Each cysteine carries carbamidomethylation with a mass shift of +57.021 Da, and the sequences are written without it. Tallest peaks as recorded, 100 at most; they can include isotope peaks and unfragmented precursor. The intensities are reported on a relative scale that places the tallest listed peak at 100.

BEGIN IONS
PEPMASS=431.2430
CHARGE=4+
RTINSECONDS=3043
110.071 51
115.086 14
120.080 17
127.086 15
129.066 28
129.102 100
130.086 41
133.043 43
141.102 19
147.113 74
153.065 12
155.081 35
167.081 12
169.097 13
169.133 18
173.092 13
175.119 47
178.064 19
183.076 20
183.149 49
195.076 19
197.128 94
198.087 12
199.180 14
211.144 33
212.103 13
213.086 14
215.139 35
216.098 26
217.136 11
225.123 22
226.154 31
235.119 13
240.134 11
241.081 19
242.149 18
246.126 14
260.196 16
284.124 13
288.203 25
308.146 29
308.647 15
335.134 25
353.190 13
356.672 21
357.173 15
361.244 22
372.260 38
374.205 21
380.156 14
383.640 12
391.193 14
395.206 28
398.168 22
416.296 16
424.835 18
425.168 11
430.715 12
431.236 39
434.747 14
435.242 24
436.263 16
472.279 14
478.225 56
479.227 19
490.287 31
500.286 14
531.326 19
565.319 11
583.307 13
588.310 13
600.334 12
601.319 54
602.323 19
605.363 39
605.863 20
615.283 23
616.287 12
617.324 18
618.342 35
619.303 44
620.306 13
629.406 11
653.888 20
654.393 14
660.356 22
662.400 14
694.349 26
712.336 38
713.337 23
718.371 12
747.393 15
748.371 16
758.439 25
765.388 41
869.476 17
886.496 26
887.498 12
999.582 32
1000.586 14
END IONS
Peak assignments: 129.102 y1-H2O, 147.113 y1, 130.086 y1-NH3, 605.363 y10(2+), 372.260 y3, 999.582 y8, 886.496 y7, 758.439 y6, 435.242 y7-NH3(2+), 398.168 b4-H2O, 653.888 y11(2+), 183.076 b2-H2O, 605.863 y10(2+)+i, 869.476 y7-NH3, 436.263 y11(3+), 434.747 y7-H2O(2+), 1000.586 y8+i, 654.393 y11(2+)+i, 284.124 b3-H2O, 173.092 a2, 887.498 y7+i
Interpretation: EATNPPIIQEEKPKK
Posterior probability: 99%
Next best: none
Chemical formula: C76H128N20O25 | Calculated mass: 1720.9359 Da | Error: +4.0 ppm | Matched intensity: 25% | Protein's organism: Mus musculus | Order taken from the database: E1-N4, P6-I7, E10-K12, P13-K14

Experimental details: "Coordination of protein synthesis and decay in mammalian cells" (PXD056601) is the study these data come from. Taxon: Mus musculus. Proteolysis was carried out with trypsin. The instrument in this experiment was Orbitrap Exploris 480; ions were fragmented by HCD.